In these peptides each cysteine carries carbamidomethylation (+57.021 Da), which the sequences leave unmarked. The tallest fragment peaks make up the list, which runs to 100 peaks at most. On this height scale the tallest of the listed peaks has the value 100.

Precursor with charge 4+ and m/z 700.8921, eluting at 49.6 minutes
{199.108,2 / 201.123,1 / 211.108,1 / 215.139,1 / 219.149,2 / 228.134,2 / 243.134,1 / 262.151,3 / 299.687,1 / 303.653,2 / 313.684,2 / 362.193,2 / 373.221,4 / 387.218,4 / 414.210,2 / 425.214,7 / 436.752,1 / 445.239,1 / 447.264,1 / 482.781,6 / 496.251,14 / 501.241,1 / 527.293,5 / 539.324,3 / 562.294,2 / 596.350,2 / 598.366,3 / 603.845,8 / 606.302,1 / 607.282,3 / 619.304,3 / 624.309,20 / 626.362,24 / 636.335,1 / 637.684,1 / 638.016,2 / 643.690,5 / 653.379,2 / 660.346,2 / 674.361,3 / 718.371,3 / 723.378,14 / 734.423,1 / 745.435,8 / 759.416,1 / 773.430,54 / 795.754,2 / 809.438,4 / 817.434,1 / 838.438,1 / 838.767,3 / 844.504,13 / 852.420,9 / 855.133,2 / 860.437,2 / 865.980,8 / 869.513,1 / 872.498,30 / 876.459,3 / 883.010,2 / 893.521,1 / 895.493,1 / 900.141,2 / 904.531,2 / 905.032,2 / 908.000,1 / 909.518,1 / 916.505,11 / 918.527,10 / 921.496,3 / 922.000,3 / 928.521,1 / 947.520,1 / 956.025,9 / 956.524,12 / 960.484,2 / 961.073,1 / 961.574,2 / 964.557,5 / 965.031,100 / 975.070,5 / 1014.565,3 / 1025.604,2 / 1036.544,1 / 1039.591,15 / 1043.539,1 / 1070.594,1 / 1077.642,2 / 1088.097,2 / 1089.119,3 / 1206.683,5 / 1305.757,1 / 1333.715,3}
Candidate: ARGEIVFVPTIQRPSLALEVQAYSR (confidence 0.99)
Modified residues: none
Chemical formula: C126H206N36O36
Matched intensity: 81%
Cleavages seen: 17 of 24
Protein: ATPase (PHG370, Q7WWX2)
Residues: 194-218
Precursor neutral mass: 2799.539 Da
Residues whose order the peaks leave open: A1-E4, Q12-R13, P14-L16, S24-R25
Fragment annotation: y17^2+ 965.031, b7 773.430, b8 872.498, b6 626.362, y5 624.309, b19^2+ 1039.591, y4 496.251, y6 723.378, a8 844.504, y17-NH3^2+ 956.524, y16^2+ 916.505, b17^2+ 918.527, y17-H2O^2+ 956.025, y7 852.420, y15^2+ 865.980, a7 745.435, y3 425.214, y17^3+ 643.690, b5 527.293, b18^2+ 975.070, y14^2+ 809.438, b7^2+ 387.218, y2 262.151, b20^2+ 1089.119, y12 1333.715, y5-NH3 607.282, y18^2+ 1014.565, a6 598.366, internal PT 199.108, y19^2+ 1088.097, y5-H2O^2+ 303.653, internal VQ 228.134, internal PTIQR 596.350, b4 414.210, y6^2+ 362.193, b16^2+ 883.010, b6^2+ 313.684, y9 1036.544, internal EI 243.134, b10 1070.594, b13^2+ 734.423, b8^2+ 436.752, y5-H2O 606.302, b17-H2O^2+ 909.518, internal TI 215.139, internal SL 201.123

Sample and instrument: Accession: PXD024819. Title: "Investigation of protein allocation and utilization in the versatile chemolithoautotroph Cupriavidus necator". Sample from Cupriavidus necator H16. The sample: strain: H16 (DSM 428); genome: GCA_000009285.2; material: whole cells; setting: chemostat steady state; medium: minimal medium, ammonium limitation (fructose carbon source); dilution rate: 0.20 per hour. Peptides were produced with trypsin as the protease. Peptides were fragmented with HCD and the spectra were recorded on Q Exactive HF.